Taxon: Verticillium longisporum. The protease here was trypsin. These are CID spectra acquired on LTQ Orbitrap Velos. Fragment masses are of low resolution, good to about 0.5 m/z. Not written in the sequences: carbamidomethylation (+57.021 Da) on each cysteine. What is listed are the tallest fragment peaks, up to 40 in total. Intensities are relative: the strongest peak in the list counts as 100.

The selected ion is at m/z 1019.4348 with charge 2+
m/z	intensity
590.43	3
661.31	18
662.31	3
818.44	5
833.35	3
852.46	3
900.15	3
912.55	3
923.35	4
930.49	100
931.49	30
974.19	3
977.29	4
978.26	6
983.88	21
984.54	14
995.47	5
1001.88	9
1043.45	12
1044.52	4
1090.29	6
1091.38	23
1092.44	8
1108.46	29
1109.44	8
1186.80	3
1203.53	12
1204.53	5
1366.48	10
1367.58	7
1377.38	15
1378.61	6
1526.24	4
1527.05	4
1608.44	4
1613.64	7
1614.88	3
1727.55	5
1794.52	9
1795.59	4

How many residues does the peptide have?
Length: 18 residues.

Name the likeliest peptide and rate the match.
#1 APAANSCYCLPGDACWPK, probability 0.99

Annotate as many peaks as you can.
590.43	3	y4
661.31	18	y5
662.31	3	y5 13C
818.44	5	b8-NH3
833.35	3	y7
852.46	3	unknown
900.15	3	y15++
912.55	3	y8-H2O
923.35	4	unknown
930.49	100	y8
931.49	30	y8 13C
974.19	3	unknown
977.29	4	b9-H2O
978.26	6	b9-NH3
983.88	21	y17++
984.54	14	unknown
995.47	5	b9
1001.88	9	unknown
1043.45	12	y9
1044.52	4	y9 13C
1090.29	6	b10-H2O
1091.38	23	b10-NH3
1092.44	8	b10-NH3 13C
1108.46	29	b10
1109.44	8	b10 13C
1186.80	3	unknown
1203.53	12	y10
1204.53	5	y10 13C
1366.48	10	y11
1367.58	7	y11 13C
1377.38	15	b13
1378.61	6	unknown
1526.24	4	unknown
1527.05	4	unknown
1608.44	4	b15
1613.64	7	y13
1614.88	3	unknown
1727.55	5	y14
1794.52	9	b16
1795.59	4	b16 13C

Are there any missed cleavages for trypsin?
The peptide contains none.

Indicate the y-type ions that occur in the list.
y4, y5, y7, y8, y9, y10, y11, y13, y14, y15 and y17.

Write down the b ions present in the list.
b9, b10, b13, b15 and b16.

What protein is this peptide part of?
Catalase-peroxidase (katG, A0A8I2ZYR2), residues 21 to 38; number of other genes with the same peptide: 2.